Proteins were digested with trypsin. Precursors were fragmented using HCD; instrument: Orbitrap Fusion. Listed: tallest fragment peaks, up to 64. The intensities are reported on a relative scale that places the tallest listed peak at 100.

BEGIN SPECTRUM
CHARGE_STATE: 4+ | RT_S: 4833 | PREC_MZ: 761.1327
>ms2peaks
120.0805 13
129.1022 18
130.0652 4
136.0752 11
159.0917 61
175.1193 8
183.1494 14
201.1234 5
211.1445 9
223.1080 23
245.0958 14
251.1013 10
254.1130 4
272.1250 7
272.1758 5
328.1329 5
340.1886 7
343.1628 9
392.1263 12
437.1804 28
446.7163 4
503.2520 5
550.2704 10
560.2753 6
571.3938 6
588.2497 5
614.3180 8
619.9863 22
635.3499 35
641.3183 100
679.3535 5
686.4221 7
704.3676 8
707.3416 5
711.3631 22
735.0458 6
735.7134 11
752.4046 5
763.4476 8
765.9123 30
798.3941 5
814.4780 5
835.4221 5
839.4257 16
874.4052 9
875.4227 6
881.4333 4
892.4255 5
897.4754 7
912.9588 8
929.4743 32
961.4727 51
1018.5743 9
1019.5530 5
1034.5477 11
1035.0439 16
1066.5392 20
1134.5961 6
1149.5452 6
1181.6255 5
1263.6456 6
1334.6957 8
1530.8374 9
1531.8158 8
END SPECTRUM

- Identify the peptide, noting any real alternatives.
  SYWLSTTAPLPM[Oxidation]M[Oxidation]PVAEEEIKPYISR
Probability: 0.99
Runners-up: none found

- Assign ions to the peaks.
  y16(3+) 641.3183; imm W 159.0917; y16(2+) 961.4727; y5 635.3499; y16-64(2+) 929.4743; y13(2+) 765.9123; b3 437.1804; a2 223.1080; y18(3+) 711.3631; y18(2+) 1066.5392; y14(2+) 839.4257; y18-64(2+) isotope 1035.0439; internal PM[Oxidation] 245.0958; internal PL-28 183.1494; y18-64(2+) 1034.5477; imm Y 136.0752; b2 251.1013; b4 550.2704; y13 1530.8374; internal PL 211.1445; y6 763.4476; y1 175.1193; y15(2+) 912.9588; y11 1334.6957; y19(3+) 735.0458; y9 1134.5961; y10 1263.6456; b8-18 892.4255; internal PM[Oxidation]M[Oxidation]PV 588.2497; internal LS 201.1234